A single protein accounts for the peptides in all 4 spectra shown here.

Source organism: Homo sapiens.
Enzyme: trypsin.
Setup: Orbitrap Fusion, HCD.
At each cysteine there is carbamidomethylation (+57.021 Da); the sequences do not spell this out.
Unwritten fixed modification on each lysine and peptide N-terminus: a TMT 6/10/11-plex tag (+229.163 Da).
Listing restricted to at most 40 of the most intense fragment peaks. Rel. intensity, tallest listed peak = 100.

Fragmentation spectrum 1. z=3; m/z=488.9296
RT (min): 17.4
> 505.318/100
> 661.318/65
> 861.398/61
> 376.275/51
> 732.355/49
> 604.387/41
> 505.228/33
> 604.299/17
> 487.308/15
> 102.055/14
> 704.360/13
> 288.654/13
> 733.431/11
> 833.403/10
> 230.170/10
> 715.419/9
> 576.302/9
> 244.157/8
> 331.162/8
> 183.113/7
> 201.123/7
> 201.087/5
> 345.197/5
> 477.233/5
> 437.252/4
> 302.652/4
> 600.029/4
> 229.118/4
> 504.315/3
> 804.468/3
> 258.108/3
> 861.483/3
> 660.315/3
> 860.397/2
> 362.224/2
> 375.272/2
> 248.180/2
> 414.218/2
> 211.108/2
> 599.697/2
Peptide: DCVGAEVEK
Confidence: high, 99%
Peak assignments: 376.275 [y1+] | 505.318 [y2+] | 604.387 [y3+] | 733.431 [y4+] | 804.468 [y5+] | 861.483 [y6+] | 345.197 [b1+] | 505.228 [b2+] | 604.299 [b3+] | 661.318 [b4+] | 732.355 [b5+] | 861.398 [b6+] | 487.308 [y2-H2O+] | 244.157 [y2-H2O++] | 715.419 [y4-H2O+] | 477.233 [a2+] | 576.302 [a3+] | 704.360 [a5+] | 833.403 [a6+] | 201.087 [AE internal] | 201.123 [EV-CO internal] | 211.108 [EV-H2O internal] | 229.118 [EV internal] | 258.108 [GAE internal] | 102.055 [E immonium] | 230.170 [whole tag]

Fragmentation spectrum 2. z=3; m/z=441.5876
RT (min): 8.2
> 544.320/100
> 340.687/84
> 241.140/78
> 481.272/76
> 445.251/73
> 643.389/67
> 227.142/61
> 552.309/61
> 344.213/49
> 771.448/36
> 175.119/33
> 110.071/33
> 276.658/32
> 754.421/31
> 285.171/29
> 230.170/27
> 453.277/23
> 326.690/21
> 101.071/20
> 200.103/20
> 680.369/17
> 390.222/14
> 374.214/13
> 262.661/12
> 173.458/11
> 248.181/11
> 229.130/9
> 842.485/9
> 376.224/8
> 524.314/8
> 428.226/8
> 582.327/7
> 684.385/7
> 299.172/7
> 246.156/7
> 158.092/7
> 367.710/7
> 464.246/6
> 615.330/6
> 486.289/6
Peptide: NHAQVVAQAR
Confidence: high, 99%
Peak assignments: 175.119 [y1+] | 246.156 [y2+] | 374.214 [y3+] | 445.251 [y4+] | 544.320 [y5+] | 643.389 [y6+] | 771.448 [y7+] | 842.485 [y8+] | 344.213 [b1+] | 481.272 [b2+] | 241.140 [b2++] | 552.309 [b3+] | 276.658 [b3++] | 680.369 [b4+] | 340.687 [b4++] | 390.222 [b5++] | 158.092 [y1-NH3+] | 229.130 [y2-NH3+] | 428.226 [y4-NH3+] | 754.421 [y7-NH3+] | 464.246 [b2-NH3+] | 453.277 [a2+] | 524.314 [a3+] | 200.103 [AQ internal] | 299.172 [AQV internal] | 101.071 [Q immonium] | 110.071 [H immonium] | 230.170 [whole tag]

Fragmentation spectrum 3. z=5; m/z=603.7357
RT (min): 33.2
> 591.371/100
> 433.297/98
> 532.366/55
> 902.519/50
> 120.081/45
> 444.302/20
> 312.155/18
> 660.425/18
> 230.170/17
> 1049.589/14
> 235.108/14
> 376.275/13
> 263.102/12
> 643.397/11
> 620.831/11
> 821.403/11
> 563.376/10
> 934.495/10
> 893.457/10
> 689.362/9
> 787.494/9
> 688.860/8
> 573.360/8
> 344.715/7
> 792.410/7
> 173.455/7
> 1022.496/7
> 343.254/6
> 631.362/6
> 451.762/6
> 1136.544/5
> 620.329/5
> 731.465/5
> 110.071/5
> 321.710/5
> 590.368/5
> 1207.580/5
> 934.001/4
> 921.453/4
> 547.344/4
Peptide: ITFPVDFVTGDKFDENAQVGK
Confidence: high, 99%
Peak assignments: 376.275 [y1+] | 433.297 [y2+] | 532.366 [y3+] | 660.425 [y4+] | 731.465 [y5+] | 934.001 [y13++] | 343.254 [b1+] | 444.302 [b2+] | 591.371 [b3+] | 787.494 [b5+] | 902.519 [b6+] | 1049.589 [b7+] | 643.397 [y4-NH3+] | 573.360 [b3-H2O+] | 563.376 [a3+] | 235.108 [DF-CO internal] | 263.102 [DF internal] | 312.155 [PVD internal] | 631.362 [TGDK internal] | 120.081 [F immonium] | 230.170 [whole tag] | 934.495 [y13++ isotope]

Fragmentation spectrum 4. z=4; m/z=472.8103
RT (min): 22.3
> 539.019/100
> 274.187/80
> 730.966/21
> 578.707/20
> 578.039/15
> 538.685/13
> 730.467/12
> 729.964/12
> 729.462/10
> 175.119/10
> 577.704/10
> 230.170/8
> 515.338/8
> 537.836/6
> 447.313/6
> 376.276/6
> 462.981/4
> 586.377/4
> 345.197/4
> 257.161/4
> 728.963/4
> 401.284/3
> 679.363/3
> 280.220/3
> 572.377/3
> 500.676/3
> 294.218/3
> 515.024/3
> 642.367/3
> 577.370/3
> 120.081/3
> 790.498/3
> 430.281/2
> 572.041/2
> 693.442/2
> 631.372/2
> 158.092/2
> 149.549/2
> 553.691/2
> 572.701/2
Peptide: KLTLDKLDVR
Confidence: high, 99%
Peak assignments: 175.119 [y1+] | 274.187 [y2+] | 430.281 [y5++] | 294.218 [b1++] | 401.284 [b3++] | 515.338 [b5++] | 462.981 [b6+++] | 500.676 [b7+++] | 539.019 [b8+++] | 572.041 [b9+++] | 158.092 [y1-NH3+] | 257.161 [y2-NH3+] | 586.377 [LDK internal] | 230.170 [whole tag] | 572.377 [b9+++ isotope]

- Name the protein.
  Phosphoglycerate kinase 2 (PGK2, P07205).

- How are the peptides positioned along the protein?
  KLTLDKLDVR (6-15), DCVGAEVEK (98-106), ITFPVDFVTGDKFDENAQVGK (280-300), NHAQVVAQAR (323-332).

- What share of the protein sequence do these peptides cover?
  The peptides include 50 of the 417 residues of the protein (12%).